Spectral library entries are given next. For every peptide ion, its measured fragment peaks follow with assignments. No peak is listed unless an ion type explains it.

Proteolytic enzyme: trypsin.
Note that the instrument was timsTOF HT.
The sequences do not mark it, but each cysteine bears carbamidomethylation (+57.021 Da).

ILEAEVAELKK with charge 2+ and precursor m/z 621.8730
227.1755   3 [b2]
356.2171   13 [b3]
388.2903   4 [y3]
413.2358   2 [internal VAEL]
427.2556   3 [b4]
508.7875   22 [y9 2+]
517.3330   6 [y4]
556.3271   4 [y10-H2O 2+]
588.3712   24 [y5]
655.3624   3 [b6]
687.4382   19 [y6]
726.3990   4 [b7]
798.4802   5 [y7-H2O]
816.4828   24 [y7]
855.4493   3 [b8]
887.5217   60 [y8]
998.5545   17 [y9-H2O]
1016.5545   39 [y9]
1129.6473   45 [y10]
1242.7296   100 [parent]
Certainty: near certain

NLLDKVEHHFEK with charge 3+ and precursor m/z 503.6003
423.2297   6 [y3]
427.8890   3 [y10 3+]
456.2812   3 [internal LDKV]
497.9260   7 [parent-NH3 3+]
527.2711   4 [y8 2+]
560.2858   10 [y4]
632.3307   10 [y10-H2O 2+]
697.3388   4 [y5]
697.8787   6 [y11 2+]
826.3827   9 [y6]
925.4531   9 [y7]
1035.5280   5 [y8-H2O]
1053.5594   6 [y8]
1168.5774   41 [y9]
1264.6443   9 [y10-NH3]
1281.6611   100 [y10]
1362.6715   5 [b11]
1508.7906   37 [parent]
Certainty: near certain